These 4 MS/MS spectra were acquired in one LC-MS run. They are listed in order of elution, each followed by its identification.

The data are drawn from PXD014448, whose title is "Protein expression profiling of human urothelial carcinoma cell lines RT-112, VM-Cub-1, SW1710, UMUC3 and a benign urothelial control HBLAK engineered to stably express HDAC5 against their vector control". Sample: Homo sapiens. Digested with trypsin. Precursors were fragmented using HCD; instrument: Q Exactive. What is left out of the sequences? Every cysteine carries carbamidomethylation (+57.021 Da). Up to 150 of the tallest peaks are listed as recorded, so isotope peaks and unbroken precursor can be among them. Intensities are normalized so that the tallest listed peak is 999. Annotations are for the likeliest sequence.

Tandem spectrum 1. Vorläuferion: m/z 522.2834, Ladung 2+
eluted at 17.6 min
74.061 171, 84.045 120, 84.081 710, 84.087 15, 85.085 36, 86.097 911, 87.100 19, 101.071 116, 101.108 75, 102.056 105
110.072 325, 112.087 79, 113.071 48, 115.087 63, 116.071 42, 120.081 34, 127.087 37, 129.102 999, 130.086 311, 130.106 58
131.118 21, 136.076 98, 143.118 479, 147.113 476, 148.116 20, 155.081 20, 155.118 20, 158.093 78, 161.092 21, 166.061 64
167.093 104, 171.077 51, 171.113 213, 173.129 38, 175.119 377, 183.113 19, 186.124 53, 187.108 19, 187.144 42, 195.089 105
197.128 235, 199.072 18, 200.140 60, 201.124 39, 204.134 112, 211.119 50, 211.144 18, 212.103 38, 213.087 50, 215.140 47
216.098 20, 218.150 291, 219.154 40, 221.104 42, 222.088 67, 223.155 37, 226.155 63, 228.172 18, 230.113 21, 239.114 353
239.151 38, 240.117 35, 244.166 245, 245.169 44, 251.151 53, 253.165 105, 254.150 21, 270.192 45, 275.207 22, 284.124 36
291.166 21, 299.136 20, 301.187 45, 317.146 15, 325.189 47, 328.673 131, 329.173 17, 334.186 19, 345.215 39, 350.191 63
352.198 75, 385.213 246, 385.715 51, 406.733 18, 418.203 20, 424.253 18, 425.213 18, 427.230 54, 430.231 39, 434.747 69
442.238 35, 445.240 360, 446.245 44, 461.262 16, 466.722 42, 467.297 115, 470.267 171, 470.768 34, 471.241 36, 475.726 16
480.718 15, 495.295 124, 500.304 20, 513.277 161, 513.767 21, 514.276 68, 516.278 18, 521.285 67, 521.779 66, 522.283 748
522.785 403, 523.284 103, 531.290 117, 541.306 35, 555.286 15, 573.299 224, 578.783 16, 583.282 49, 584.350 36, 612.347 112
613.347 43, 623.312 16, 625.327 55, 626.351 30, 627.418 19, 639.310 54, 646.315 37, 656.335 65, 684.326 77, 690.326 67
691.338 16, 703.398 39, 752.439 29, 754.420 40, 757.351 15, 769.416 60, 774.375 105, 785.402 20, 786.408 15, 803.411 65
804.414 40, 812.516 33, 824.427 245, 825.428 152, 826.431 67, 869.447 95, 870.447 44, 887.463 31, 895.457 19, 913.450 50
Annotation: 175.12 = y1, 418.20 = y3, 531.29 = y4, 646.32 = y5, 774.38 = y6, 270.19 = b2, 513.28 = b4, 754.42 = b6, 869.45 = b7, 158.09 = y1-17, 757.35 = y6-17, 913.45 = y7-17, 253.17 = b2-17, 513.77 = precursor-17^2, 522.28 = precursor^2, 84.05 = imm. Q-17, 86.10 = imm. L/I, 101.07 = imm. Q, 112.09 = imm. R-17, 87.10 = imm. L/I M+1, 522.79 = precursor^2 M+1, 523.28 = precursor^2 M+2, 870.45 = b7 M+1
Rank 1: LRQDLQDR
Certainty: 0.99
Mass error: +0.3 ppm
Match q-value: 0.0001

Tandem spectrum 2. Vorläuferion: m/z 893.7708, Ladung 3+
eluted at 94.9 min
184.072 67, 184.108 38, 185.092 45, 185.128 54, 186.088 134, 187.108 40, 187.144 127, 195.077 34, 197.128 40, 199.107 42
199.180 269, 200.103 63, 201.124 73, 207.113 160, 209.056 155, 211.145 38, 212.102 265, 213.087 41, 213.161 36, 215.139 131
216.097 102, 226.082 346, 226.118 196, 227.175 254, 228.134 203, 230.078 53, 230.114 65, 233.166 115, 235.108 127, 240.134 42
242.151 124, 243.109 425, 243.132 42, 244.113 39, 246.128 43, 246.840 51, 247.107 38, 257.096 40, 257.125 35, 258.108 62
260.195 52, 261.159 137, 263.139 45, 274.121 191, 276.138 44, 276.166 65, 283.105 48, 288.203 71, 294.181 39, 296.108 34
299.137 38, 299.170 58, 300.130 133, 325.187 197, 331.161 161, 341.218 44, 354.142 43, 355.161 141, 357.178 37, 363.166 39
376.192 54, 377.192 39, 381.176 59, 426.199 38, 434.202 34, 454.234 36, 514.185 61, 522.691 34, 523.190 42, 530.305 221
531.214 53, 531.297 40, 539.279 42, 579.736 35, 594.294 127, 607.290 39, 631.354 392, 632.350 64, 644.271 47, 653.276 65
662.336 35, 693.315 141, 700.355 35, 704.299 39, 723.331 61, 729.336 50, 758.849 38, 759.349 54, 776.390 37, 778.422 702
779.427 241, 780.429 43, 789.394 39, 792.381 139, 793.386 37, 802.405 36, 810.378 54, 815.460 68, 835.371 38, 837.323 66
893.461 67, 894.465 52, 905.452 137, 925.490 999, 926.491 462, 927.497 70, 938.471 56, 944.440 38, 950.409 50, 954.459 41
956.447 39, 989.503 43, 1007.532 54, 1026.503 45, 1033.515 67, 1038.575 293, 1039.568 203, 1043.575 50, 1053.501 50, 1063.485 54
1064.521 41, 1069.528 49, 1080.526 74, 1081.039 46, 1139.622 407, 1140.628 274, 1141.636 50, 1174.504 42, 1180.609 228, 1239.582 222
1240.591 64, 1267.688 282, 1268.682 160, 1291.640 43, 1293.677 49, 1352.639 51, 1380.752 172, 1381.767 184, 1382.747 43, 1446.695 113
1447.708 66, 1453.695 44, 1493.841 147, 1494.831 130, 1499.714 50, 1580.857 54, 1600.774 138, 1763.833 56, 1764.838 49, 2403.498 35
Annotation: 594.29 = y5, 355.16 = y6^2, 810.38 = y7, 938.47 = y8, 1053.50 = y9, 1239.58 = y10, 1352.64 = y11, 1499.71 = y12, 1600.77 = y13, 1763.83 = y14, 235.11 = b2, 363.17 = b3, 434.20 = b4, 792.38 = y13-17^2, 207.11 = a2, 1240.59 = y10 M+1, 1764.84 = y14 M+1
Rank 1: SFQASPNLAYTFIWDKTDAYGQR
Certainty: 0.90
Mass error: +5.2 ppm
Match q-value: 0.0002

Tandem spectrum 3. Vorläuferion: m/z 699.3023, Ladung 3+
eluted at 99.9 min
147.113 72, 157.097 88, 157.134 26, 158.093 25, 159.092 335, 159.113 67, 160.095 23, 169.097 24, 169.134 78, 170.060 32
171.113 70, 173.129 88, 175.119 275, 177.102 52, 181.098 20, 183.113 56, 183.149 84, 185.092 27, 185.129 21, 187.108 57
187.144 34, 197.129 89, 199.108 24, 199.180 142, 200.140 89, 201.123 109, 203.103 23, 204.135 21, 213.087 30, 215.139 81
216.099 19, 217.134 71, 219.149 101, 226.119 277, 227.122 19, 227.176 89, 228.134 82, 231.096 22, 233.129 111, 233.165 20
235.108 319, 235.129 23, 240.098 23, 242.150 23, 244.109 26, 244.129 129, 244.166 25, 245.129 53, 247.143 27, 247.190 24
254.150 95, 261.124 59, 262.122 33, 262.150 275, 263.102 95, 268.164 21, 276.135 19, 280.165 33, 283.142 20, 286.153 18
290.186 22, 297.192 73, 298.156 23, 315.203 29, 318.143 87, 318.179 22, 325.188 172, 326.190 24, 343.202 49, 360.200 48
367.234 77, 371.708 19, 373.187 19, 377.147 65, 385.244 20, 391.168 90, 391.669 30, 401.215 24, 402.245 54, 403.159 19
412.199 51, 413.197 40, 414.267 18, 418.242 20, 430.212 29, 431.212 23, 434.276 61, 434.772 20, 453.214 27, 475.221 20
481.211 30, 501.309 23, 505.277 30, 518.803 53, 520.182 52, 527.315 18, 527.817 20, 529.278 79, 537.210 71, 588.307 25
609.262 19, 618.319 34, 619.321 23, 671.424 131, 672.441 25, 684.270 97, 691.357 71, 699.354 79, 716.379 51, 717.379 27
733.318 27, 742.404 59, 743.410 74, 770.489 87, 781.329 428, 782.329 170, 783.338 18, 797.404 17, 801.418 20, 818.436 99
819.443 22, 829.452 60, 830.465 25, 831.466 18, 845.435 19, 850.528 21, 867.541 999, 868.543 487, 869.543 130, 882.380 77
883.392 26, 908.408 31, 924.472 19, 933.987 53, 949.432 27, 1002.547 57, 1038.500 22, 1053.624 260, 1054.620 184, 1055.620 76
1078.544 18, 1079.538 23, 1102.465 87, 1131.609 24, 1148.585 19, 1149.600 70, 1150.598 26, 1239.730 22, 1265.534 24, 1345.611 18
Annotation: 175.12 = y1, 262.15 = y2, 537.21 = y4, 684.27 = y5, 781.33 = y6, 391.17 = y6^2, 882.38 = y7, 1102.47 = y9, 1265.53 = y10, 263.10 = b2, 377.15 = b3, 733.32 = b7, 158.09 = y1-17, 245.13 = y2-17, 520.18 = y4-17, 235.11 = a2, 226.12 = internal GAP, 318.14 = internal PYG, 481.21 = internal PYGY, 227.12 = internal GAP M+1, 391.67 = y6^2 M+1, 782.33 = y6 M+1, 783.34 = y6 M+2
Rank 1: DFNLDGAPYGYTPFCDSR at M+1
Certainty: 0.90
Likely interfering peptide: GLTLLFASGDSGAGCWSVSGR, charge 3, m/z 700.01; its peaks: 171.11 = b2, 385.24 = b4, 418.24 = y4, 505.28 = y5, 691.36 = y6, 908.41 = y8

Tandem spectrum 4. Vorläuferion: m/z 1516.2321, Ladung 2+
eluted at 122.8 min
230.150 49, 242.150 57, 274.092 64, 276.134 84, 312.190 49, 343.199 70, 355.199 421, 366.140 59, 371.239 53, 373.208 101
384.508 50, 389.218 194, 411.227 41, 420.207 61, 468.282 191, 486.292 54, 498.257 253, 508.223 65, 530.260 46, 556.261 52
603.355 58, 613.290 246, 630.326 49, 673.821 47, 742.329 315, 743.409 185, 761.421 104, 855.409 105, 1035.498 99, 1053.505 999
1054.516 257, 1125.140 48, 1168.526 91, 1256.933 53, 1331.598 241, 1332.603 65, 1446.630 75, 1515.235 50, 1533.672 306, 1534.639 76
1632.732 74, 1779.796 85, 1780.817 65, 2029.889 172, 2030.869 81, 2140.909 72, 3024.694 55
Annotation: 411.23 = y3, 498.26 = y4, 613.29 = y5, 742.33 = y6, 855.41 = y7, 1053.51 = y9, 1168.53 = y10, 1331.60 = y11, 1446.63 = y12, 1533.67 = y13, 1632.73 = y14, 1779.80 = y15, 2029.89 = y17, 373.21 = b4, 486.29 = b5, 761.42 = b7, 230.15 = y2-18, 1035.50 = y9-18, 2140.91 = y18-17, 355.20 = b4-18, 468.28 = b5-18, 743.41 = b7-18, 242.15 = internal IQ, 276.13 = internal QF, 312.19 = internal PTI, 343.20 = internal TIQ, 389.22 = internal IQF, 556.26 = internal PTIED, 1054.52 = y9 M+1, 1332.60 = y11 M+1
Rank 1: SALTIQFIQSYFVSDYDPTIEDSYTK
Certainty: 0.99
Mass error: +3.6 ppm
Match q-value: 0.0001